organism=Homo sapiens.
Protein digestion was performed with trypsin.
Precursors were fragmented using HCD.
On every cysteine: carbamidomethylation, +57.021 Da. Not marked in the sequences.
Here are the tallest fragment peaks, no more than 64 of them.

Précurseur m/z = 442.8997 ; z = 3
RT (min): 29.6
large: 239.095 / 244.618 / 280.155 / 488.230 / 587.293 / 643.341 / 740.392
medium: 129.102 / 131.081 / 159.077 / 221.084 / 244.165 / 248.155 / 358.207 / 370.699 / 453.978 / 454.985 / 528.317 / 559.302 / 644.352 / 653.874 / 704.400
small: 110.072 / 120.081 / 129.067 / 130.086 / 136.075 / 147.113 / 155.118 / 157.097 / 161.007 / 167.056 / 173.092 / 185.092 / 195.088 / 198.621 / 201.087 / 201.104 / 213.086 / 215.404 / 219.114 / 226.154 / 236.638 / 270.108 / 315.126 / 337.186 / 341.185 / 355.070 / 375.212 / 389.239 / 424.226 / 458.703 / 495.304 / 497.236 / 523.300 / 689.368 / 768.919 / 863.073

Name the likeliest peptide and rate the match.
SPRM[Oxidation]VPDGINPK, probability 99%

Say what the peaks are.
740.392 [y7] | 643.341 [y6] | 587.293 [b5] | 244.618 [b4++] | 488.230 [b4] | 528.317 [y5] | 559.302 [a5] | 129.102 [y1-H2O] | 370.699 [y7++] | 244.165 [y2] | 358.207 [y3] | 497.236 [internal PDGIN] | 341.185 [y3-NH3] | 213.086 [internal PD] | 147.113 [y1] | 523.300 [b5-CH4SO] | 226.154 [y2-H2O] | 185.092 [b2] | 130.086 [y1-NH3] | 157.097 [a2] | 270.108 [internal PDG]

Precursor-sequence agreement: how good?
By calculation the m/z is 442.8993, which means an error of +0.8 ppm.